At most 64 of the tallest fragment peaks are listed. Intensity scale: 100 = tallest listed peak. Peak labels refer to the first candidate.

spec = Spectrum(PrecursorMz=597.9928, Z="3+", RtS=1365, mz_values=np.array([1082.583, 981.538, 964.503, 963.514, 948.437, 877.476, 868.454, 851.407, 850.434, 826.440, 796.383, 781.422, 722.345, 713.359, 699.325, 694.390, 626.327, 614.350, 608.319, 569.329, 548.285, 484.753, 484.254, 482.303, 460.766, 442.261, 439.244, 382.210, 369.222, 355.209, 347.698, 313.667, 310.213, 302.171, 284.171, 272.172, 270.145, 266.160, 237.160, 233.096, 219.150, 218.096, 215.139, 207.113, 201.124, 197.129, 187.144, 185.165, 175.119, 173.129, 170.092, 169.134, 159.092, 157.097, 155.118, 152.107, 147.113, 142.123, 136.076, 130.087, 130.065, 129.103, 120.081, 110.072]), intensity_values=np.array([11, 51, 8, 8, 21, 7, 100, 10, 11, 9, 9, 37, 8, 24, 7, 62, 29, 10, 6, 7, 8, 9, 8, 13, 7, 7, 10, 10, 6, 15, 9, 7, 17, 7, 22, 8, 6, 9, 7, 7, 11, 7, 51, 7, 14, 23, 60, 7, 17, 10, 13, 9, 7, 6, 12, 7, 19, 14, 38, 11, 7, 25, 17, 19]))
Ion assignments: 147.113 y1, 626.327 y6, 313.667 y6^2, 713.359 y7, 826.440 y8, 482.303 b4, 569.329 b5, 129.103 y1-H2O, 130.087 y1-NH3, 608.319 y6-H2O, 237.160 b2-NH3, 877.476 b9-H2O, 439.244 b9-H2O^2, 110.072 Imm-H
Candidate: [Delta:H(2)C(2)]-VKLDSPAGTALSPSGHTK
Posterior probability: 35%
Also possible: nothing close

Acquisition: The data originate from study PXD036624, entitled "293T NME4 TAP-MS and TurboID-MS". The material is from Homo sapiens. Digested with trypsin. Which instrument and fragmentation? Q Exactive HF and HCD.